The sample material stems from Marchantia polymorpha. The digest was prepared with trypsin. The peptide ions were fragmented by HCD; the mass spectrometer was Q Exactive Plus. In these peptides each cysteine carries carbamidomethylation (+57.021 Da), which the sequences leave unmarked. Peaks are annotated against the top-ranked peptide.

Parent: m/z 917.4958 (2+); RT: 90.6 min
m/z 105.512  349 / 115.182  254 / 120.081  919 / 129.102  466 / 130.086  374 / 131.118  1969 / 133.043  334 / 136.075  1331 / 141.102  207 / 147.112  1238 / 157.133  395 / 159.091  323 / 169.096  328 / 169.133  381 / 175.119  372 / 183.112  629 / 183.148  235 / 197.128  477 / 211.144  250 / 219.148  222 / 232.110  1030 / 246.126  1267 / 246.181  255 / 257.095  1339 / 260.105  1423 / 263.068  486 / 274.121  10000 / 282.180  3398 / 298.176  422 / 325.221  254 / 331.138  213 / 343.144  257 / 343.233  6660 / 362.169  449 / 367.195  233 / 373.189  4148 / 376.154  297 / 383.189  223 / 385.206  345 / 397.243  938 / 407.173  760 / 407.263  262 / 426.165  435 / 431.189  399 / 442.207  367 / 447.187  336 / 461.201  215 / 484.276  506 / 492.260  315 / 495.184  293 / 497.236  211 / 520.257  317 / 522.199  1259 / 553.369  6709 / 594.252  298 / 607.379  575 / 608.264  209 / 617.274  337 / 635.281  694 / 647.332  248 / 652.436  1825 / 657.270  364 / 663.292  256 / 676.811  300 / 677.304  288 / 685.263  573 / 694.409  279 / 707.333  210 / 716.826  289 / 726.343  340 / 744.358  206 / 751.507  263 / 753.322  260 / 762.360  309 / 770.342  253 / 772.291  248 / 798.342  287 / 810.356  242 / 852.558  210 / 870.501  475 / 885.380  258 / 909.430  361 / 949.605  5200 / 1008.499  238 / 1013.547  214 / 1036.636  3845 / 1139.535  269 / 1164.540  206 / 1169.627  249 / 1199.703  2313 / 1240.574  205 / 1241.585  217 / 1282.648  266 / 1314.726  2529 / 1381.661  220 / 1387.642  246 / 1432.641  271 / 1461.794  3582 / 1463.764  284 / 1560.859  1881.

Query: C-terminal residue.
K = lysine.

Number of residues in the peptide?
The peptide is 16 residues long.

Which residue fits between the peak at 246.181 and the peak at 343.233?
A difference of 97.052 is observed; it matches proline (P), residue mass 97.053.

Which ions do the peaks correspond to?
147.112: y1 +K, 246.181: y2 +V, 343.233: y3 +P, 553.369: y5 +PI, 652.436: y6 +V, 751.507: y7 +V, 852.558: y8 +T, 949.605: y9 +P, 1036.636: y10 +S, 1199.703: y11 +Y, 1314.726: y12 +D, 1461.794: y13 +F, 1560.859: y14 +V, 274.121: b2 +IC, 373.189: b3 +V, 520.257: b4 +F, 635.281: b5 +D, 798.342: b6 +Y, 885.380: b7 +S, 129.102: y1-18, 130.086: y1-17, 325.221: y3-18, 617.274: b5-18, 1164.540: b10-18, 246.126: a2, 492.260: a4, 169.133: VP-28 internal, 183.148: PI-28 internal, 197.128: VP internal, 211.144: PI internal, 232.110: CV-28 internal, 260.105: CV internal, 298.176: PTV internal, 362.169: VFD internal, 385.206: SPTV internal, 397.243: PTVV internal, 407.173: CVF internal, 407.263: VPIP internal, 426.165: FDY internal, 522.199: CVFD internal, 607.379: PTVVPI internal, 120.081: imm(F), 133.043: imm(C(cam)), 136.075: imm(Y)

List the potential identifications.
ICVFDYSPTVVPIPVK
Confidence: almost certain, 99%

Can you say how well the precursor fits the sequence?
Expected m/z 917.4946; deviation +1.3 ppm.

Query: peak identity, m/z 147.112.
The signal at m/z 147.112 is annotated y1: the last residue (K), charge 1+.

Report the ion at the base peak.
What appears at m/z 274.121 is b2, namely the first 2 residues (IC), charge 1+.